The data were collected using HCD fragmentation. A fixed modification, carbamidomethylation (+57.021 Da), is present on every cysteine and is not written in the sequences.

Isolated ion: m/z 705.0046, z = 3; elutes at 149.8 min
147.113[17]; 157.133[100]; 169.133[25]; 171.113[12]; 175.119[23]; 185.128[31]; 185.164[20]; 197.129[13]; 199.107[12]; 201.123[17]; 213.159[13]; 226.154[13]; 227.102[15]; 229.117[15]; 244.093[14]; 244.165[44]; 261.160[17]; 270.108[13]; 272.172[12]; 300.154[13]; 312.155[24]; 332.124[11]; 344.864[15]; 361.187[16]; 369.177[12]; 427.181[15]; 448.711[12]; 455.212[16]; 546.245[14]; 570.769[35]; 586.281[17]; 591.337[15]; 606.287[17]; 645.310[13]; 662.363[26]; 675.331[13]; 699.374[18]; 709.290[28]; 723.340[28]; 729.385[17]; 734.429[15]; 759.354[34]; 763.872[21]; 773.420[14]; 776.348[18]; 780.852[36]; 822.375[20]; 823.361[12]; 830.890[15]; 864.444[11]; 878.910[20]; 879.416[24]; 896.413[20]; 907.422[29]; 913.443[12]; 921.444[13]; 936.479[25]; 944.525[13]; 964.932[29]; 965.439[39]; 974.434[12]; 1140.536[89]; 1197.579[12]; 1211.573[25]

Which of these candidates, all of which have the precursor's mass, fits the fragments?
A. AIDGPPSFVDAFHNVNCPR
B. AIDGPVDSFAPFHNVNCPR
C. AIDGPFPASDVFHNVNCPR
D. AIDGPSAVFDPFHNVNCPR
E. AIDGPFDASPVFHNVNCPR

B
Matched b and y ions: 12 for A, 18 for B, 12 for C, 14 for D and 12 for E.

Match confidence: 0.99
Peaks accounted for:
- y1, 175.119
- y2, 272.172
- y4, 546.245
- y5, 645.310
- y6, 759.354
- y7, 896.413
- y7++, 448.711
- y9, 1140.536
- y9++, 570.769
- y10, 1211.573
- y10++, 606.287
- y12++, 723.340
- y13++, 780.852
- y15++, 878.910
- y16++, 907.422
- y17++, 964.932
- b2, 185.128
- b3, 300.154
- a2, 157.133
- internal-PV-CO, 169.133
- internal-PV, 197.129
- internal-ID-CO, 201.123
- internal-ID, 229.117
- internal-DGP, 270.108
- internal-PVD, 312.155
- internal-DGPV, 369.177
- y15++ iso1, 879.416
- y17++ iso1, 965.439